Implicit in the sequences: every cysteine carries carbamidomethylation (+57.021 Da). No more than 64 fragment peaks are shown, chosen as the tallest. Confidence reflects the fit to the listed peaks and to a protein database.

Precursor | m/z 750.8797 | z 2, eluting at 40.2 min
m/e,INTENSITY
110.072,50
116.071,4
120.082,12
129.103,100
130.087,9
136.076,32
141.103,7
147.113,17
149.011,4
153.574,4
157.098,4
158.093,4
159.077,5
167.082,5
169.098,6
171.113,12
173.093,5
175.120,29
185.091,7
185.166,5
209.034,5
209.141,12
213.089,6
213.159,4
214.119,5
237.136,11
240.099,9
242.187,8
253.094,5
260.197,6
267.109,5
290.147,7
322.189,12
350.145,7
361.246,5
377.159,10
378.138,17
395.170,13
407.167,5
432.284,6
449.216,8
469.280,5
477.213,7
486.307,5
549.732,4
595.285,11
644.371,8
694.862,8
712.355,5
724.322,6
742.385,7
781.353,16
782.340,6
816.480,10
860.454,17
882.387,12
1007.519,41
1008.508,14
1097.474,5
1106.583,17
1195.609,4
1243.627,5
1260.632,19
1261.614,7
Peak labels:
  110.072 immonium H
  120.082 immonium F
  158.093 y1-NH3
  175.120 y1
  240.099 b2-H2O
  377.159 b3-H2O
  378.138 b3-NH3
  395.170 b3
  469.280 y4-NH3
  477.213 b4-NH3
  486.307 y4
  644.371 y6
  860.454 y8
  1007.519 y9
  1106.583 y10
  1243.627 y11
Likeliest peptide: QEHVFSEGTPLTR
Confidence: secure
PTMs: none
Chemical formula: C65H101N19O22
Mass error: +5.3 ppm
Matched intensity: 35%
Cleavages seen: 7 of 12
Organism: Kuenenia stuttgartiensis

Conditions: Species in the dataset: Candidatus Kuenenia stuttgartensis and Candidatus Brocadia sapporoensis. Recorded for this sample: material: enrichment culture biomass. The protease here was trypsin. Data were collected with HCD fragmentation on Q Exactive.